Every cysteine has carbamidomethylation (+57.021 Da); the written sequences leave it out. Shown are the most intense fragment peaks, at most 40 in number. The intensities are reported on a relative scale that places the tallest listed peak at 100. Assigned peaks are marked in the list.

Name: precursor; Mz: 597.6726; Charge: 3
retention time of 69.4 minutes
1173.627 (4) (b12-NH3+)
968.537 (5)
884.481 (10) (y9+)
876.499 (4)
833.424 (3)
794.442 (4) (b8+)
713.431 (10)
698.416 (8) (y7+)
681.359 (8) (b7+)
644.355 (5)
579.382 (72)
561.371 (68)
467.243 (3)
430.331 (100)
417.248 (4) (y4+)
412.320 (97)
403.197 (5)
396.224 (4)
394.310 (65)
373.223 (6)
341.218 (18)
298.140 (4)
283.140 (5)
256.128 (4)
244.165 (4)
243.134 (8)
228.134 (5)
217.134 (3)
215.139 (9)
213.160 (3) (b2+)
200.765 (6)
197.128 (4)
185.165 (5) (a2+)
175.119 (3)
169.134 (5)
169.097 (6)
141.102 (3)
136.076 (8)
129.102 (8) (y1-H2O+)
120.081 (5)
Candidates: {"IVADPANLIDAPAIVGNK": "good"}
PTMs: none | Chemical formula: C80H135N21O25 | Error: +1.2 ppm | Cleavages seen: 6 of 17 | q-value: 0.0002 | From protein: Dolichyl-diphosphooligosaccharide--protein glycosyltransferase 48 kDa subunit (552051, A0A7M7IM62) | Protein positions: 149-166 | Species: Apis mellifera | Measured neutral mass: 1789.996 Da

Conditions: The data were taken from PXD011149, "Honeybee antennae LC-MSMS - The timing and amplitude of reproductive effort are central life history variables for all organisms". The sample originates from Apis mellifera. Proteins were digested with trypsin. Acquired on Q Exactive.